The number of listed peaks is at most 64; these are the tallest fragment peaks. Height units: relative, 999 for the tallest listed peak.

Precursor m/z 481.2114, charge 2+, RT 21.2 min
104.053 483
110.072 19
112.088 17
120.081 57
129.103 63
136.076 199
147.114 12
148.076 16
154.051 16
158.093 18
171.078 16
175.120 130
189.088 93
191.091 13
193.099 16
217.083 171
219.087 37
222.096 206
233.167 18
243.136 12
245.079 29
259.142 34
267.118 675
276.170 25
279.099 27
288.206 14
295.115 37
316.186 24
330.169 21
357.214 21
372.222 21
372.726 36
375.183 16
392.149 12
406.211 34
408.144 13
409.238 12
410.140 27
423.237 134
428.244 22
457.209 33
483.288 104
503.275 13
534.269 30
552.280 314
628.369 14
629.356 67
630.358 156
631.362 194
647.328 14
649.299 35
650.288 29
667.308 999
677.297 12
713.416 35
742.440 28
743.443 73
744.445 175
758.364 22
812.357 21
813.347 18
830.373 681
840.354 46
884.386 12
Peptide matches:
* MYDEFTR 99%
Formula: C42H60N10O14S
Explained intensity: 71%
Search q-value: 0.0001
Protein: Disulfide reductase (C3Y92_00565, A0A4P6HJ47)
Protein positions: 438-444
Order not fixed by the main ion series: none
Peak annotations: 175.120 is y1; 276.170 is y2; 423.237 is y3; 552.280 is y4; 667.308 is y5; 830.373 is y6; 295.115 is b2; 410.140 is b3; 158.093 is y1-NH3; 259.142 is y2-NH3; 406.211 is y3-NH3; 534.269 is y4-H2O; 649.299 is y5-H2O; 812.357 is y6-H2O; 813.347 is y6-NH3; 267.118 is a2; 217.083 is int. DE-CO; 245.079 is int. DE; 279.099 is int. YD; 392.149 is int. DEF; 408.144 is int. YDE; 104.053 is immonium M; 112.088 is immonium R-NH3; 120.081 is immonium F; 136.076 is immonium Y

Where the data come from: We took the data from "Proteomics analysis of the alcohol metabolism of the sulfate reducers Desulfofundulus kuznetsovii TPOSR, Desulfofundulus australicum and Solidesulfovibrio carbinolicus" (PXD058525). The proteins had been digested by trypsin. Instrument and fragmentation method: Orbitrap Exploris 480, HCD.